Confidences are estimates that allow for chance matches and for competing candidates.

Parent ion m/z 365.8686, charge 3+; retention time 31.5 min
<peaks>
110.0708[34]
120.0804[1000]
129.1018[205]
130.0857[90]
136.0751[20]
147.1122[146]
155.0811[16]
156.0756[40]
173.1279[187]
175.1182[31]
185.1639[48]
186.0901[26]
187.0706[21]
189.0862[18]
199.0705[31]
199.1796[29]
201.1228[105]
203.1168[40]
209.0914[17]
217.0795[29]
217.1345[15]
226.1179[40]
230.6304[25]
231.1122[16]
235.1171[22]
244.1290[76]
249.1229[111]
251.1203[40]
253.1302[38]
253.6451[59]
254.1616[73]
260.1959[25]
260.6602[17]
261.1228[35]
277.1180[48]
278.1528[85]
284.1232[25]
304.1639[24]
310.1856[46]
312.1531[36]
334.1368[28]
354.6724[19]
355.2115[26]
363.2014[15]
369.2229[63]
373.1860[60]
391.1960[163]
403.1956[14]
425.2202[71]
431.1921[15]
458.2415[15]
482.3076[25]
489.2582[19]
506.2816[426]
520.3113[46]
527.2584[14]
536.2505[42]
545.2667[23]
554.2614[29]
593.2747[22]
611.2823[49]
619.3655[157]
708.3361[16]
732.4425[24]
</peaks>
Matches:
- FESILPRPH [99%]
Modified residues: none | Chemical formula: C51H78N14O13 | Explained intensity: 56% | Protein: ATP-dependent RNA helicase A (DHX9, Q08211) | Location: 475-483 | Species: Homo sapiens | Precursor neutral mass: 1094.584 Da | Specificity: one end was not made by the enzyme | Stretches of unproven order: F1-E2, P6-R7
Annotation: 156.0756 -> y1; 253.1302 -> y2; 506.2816 -> y4; 253.6451 -> y4(2+); 619.3655 -> y5; 310.1856 -> y5(2+); 732.4425 -> y6; 277.1180 -> b2; 235.1171 -> y2-H2O; 489.2582 -> y4-NH3; 249.1229 -> a2; 173.1279 -> internal-SI-CO; 189.0862 -> internal-ES-CO; 199.0705 -> internal-ES-H2O; 201.1228 -> internal-SI; 217.0795 -> internal-ES; 254.1616 -> internal-PR; 110.0708 -> imm H; 120.0804 -> imm F

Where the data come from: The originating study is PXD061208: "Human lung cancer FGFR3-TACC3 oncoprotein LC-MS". Derived from Homo sapiens. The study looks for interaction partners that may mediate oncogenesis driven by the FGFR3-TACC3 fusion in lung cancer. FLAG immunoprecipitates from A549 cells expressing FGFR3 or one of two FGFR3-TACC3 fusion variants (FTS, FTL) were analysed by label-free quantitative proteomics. Conditions of this sample: strain: A549; material: cell lysate immunoprecipitate; genotype: FGFR3 overexpression; extract: anti-FLAG immunoprecipitation. Digestion was done with trypsin. Peptides were fragmented with HCD and the spectra were recorded on Orbitrap Exploris 480.